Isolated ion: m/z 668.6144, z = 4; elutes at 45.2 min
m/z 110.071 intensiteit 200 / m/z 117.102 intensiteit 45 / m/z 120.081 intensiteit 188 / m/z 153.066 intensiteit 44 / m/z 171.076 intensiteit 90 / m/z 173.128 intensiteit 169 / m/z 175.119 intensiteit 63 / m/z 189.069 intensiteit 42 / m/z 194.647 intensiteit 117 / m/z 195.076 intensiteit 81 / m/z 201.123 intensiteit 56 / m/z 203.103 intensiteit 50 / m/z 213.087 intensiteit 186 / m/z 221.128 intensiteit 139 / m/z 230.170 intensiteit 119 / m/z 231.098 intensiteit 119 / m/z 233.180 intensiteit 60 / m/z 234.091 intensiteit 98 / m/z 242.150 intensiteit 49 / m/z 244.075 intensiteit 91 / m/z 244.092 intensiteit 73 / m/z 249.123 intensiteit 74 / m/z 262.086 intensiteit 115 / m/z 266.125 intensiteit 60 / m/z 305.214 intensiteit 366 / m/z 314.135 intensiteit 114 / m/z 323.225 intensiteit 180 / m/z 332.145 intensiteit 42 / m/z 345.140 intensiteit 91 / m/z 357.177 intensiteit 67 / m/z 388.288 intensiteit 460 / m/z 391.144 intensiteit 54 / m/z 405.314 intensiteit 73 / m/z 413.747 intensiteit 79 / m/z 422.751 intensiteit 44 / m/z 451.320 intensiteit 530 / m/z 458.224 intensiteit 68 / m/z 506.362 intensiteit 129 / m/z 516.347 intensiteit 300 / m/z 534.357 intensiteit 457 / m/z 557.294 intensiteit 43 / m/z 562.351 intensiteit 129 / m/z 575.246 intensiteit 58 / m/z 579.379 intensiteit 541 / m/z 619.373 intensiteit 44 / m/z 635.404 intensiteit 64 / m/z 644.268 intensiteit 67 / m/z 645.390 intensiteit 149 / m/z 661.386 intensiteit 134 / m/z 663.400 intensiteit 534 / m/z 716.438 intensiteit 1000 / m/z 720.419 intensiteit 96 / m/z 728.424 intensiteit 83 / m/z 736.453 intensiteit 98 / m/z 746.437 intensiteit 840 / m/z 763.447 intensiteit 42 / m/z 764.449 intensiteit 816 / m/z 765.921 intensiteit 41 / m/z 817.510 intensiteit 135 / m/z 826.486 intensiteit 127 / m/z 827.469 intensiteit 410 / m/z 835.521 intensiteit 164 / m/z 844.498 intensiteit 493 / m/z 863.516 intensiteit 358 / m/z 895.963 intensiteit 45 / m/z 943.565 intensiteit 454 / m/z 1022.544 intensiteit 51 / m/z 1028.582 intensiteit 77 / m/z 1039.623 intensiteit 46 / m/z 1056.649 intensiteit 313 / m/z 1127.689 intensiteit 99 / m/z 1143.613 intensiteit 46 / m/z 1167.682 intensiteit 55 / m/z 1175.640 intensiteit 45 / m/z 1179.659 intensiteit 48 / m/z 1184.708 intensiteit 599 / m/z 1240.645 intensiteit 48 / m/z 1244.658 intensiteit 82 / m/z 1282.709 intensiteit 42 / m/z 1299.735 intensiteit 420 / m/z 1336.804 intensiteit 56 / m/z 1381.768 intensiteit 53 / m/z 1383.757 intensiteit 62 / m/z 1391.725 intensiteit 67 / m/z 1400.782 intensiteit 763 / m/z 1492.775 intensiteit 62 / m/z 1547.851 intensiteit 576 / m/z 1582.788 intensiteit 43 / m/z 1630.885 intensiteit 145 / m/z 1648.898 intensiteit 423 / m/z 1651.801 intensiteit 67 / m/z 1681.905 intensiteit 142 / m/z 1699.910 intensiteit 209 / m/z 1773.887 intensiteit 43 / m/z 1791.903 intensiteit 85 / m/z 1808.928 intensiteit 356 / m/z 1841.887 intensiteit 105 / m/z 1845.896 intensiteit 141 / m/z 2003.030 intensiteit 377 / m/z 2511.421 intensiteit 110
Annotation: 451.320 (y1 +K[+304.2071]), 579.379 (y2 +Q), 716.438 (y3 +H), 844.498 (y4 +Q), 422.751 (y4^2), 943.565 (y5 +V), 1056.649 (y6 +L), 1127.689 (y7 +A), 1184.708 (y8 +G), 1299.735 (y9 +D), 1400.782 (y10 +T), 1547.851 (y11 +F), 1648.898 (y12 +T), 1808.928 (y13 +C[+57.0215]), 534.357 (b2 +[+304.2071]-KT), 663.400 (b3 +E), 764.449 (b4 +T), 863.516 (b5 +V), 562.351 (y2-17), 826.486 (y4-18), 827.469 (y4-17), 1039.623 (y6-17), 1167.682 (y8-17), 1282.709 (y9-17), 1383.757 (y10-17), 765.921 (y11-17^2), 1630.885 (y12-18), 1791.903 (y13-17), 895.963 (y13-18^2), 516.347 (b2-18), 645.390 (b3-18), 746.437 (b4-18), 405.314 (a1), 506.362 (a2), 635.404 (a3), 736.453 (a4), 835.521 (a5), 173.128 (int. TV-28), 201.123 (int. TV), 203.103 (int. TE-28), 213.087 (int. TE-18), 221.128 (int. TF-28), 231.098 (int. TE), 234.091 (int. C[+57.0215]T-28), 242.150 (int. GAL), 244.075 (int. C[+57.0215]T-18), 244.092 (int. DGA), 249.123 (int. TF), 262.086 (int. C[+57.0215]T), 266.125 (int. QH), 314.135 (int. TET-18), 332.145 (int. TET), 345.140 (int. TDGA), 357.177 (int. DGAL), 110.071 (imm H), 120.081 (imm F), 305.214 (tag ion)
Peptide call: [+304.2071]-KTETVC[+57.0215]TFTDGALVQHQK[+304.2071]
Confidence: 55%
Could also be: K[+304.2071]TETVC[+57.0215]TFTDGALVQHQK[+304.2071] [45%]
The fragments leave the site open.
Protein match: Fatty acid-binding protein 5 (Fabp5, P55053); Organism: Rattus norvegicus; Neutral mass: 2670.428 Da

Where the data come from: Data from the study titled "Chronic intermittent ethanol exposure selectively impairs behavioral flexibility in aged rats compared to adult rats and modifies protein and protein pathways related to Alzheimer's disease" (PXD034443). Sample origin: Rattus norvegicus. Recorded for this sample: material: hippocampus; time: aged (70 weeks old at start); tmt mix: ethanol gavage and water gavage rats; fraction: 24. Enzyme used for proteolysis: trypsin. Instrument for these spectra: Q Exactive HF.